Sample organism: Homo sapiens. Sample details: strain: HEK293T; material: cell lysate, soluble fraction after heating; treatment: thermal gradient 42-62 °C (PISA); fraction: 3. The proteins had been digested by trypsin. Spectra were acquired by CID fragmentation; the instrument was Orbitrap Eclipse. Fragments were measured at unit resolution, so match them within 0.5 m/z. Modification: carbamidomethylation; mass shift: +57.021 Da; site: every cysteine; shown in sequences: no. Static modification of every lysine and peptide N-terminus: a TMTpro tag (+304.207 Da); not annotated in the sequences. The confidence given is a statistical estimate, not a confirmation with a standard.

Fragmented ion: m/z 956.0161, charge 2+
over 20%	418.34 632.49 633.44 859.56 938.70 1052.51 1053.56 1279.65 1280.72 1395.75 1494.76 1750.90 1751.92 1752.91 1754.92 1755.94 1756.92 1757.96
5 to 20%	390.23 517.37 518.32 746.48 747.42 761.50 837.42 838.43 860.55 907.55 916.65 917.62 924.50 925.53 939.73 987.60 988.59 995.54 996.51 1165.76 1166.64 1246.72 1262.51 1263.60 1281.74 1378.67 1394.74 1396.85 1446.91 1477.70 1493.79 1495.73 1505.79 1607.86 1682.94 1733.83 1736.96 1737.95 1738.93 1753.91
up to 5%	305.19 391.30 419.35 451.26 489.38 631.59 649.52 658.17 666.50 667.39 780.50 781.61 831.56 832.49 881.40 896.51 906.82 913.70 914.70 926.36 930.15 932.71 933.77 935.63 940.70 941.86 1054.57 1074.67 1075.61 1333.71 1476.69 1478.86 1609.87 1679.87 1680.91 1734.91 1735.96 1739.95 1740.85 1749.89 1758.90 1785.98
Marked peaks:
mz,ion
666.50,y5+
780.50,y6+
837.42,y7+
924.50,y8+
995.54,y9+
1052.51,y10+
1165.76,y11+
1279.65,y12+
1394.74,y13+
1493.79,y14+
418.34,b1+
517.37,b2+
632.49,b3+
746.48,b4+
859.56,b5+
916.65,b6+
987.60,b7+
1074.67,b8+
1736.96,b14+
907.55,y8-NH3+
1476.69,y14-NH3+
390.23,a1+
489.38,a2+
831.56,a5+
860.55,b5+ isotope
917.62,b6+ isotope
1075.61,b8+ isotope
Suggested sequence: IVDNLGASGNSLYQR [0.95]
PTMs: only the fixed ones | Formula: C76[13C]7H136N22[15N]2O27 | Calculated monoisotopic mass: 1910.0182 Da | Matched intensity: 29% | Protein's organism: Homo sapiens | Measured neutral mass: 1910.018 Da